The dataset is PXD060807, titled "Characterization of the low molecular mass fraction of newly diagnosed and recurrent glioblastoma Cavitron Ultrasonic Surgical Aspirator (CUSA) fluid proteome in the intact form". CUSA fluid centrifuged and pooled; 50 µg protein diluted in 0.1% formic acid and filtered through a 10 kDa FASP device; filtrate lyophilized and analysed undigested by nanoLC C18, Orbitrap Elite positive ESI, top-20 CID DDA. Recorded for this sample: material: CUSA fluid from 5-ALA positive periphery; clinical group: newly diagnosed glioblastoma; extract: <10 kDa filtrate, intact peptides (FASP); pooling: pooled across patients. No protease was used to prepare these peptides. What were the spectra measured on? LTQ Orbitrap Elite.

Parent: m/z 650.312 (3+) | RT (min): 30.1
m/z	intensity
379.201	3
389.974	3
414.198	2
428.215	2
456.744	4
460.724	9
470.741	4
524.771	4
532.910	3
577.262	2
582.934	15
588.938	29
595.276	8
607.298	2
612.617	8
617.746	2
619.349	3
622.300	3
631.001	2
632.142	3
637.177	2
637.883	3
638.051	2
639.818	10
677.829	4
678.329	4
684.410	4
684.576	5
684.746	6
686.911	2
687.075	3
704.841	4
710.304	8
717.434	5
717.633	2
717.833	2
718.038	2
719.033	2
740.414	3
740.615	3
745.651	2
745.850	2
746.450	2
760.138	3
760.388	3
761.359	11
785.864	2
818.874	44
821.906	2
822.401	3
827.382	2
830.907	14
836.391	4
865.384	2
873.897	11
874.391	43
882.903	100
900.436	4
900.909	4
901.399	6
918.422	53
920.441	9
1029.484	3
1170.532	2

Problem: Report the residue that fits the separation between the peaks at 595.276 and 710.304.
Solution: Observed difference: 115.028. Matching residue: aspartate (D). Residue mass: 115.027.

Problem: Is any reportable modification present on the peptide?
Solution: None.

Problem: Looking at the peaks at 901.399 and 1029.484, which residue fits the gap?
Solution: The residue mass of lysine (K) is 128.095, which matches the gap of 128.085.

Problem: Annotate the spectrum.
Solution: 379.201 y3; 428.215 b4; 460.724 y8^2; 524.771 y9^2; 577.262 y5-H2O; 588.938 y15^3; 595.276 y5; 612.617 y16^3; 639.818 y11^2; 677.829 b12^2; 678.329 b12^2 iso1; 710.304 y6; 761.359 y13^2; 785.864 b14^2; 818.874 y14^2; 827.382 b15-H2O^2; 836.391 b15^2; 873.897 y15-H2O^2; 874.391 y15-NH3^2; 882.903 y15^2; 900.436 b16^2; 901.399 b8; 918.422 y16^2; 920.441 y8; 1029.484 b9

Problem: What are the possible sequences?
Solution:
  IAQDNETEKPIDSETKM, probability 99%